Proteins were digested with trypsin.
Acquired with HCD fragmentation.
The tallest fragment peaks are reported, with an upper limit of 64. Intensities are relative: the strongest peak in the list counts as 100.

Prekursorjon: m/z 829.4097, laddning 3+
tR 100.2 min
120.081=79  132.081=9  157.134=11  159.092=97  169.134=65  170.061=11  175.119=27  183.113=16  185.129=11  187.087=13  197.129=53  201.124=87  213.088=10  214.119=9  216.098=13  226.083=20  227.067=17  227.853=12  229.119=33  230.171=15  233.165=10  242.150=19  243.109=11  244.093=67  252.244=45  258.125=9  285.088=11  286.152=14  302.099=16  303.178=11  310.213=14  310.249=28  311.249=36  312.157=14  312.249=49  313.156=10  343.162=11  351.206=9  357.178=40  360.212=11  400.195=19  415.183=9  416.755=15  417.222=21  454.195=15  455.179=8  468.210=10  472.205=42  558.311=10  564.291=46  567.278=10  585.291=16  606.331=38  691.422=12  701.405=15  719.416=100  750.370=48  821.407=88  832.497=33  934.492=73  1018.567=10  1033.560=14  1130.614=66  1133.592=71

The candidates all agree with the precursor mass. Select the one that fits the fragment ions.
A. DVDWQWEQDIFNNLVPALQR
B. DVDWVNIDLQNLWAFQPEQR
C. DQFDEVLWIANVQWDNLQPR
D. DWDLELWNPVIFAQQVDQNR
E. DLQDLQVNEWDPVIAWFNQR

Answer: E (DLQDLQVNEWDPVIAWFNQR).

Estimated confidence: 99%
Peak assignments: [(120.081, "immonium F"), (157.134, "int. IA-CO"), (159.092, "immonium W"), (169.134, "int. PV-CO"), (175.119, "y1"), (185.129, "int. IA"), (197.129, "int. PV"), (201.124, "a2"), (213.088, "int. DP"), (214.119, "int. VN"), (216.098, "int. QD-CO"), (229.119, "b2"), (242.150, "int. LQ"), (243.109, "int. NQ"), (244.093, "int. QD"), (258.125, "int. AW"), (286.152, "y2-NH3"), (303.178, "y2"), (310.213, "int. PVI"), (312.157, "int. DPV"), (343.162, "int. VNE"), (357.178, "b3"), (400.195, "y3-NH3"), (417.222, "y3"), (454.195, "b4-H2O"), (455.179, "b4-NH3"), (472.205, "b4"), (564.291, "y4"), (567.278, "b5-H2O"), (585.291, "b5"), (750.370, "y5"), (821.407, "y6"), (934.492, "y7"), (1033.560, "y8"), (1130.614, "y9")]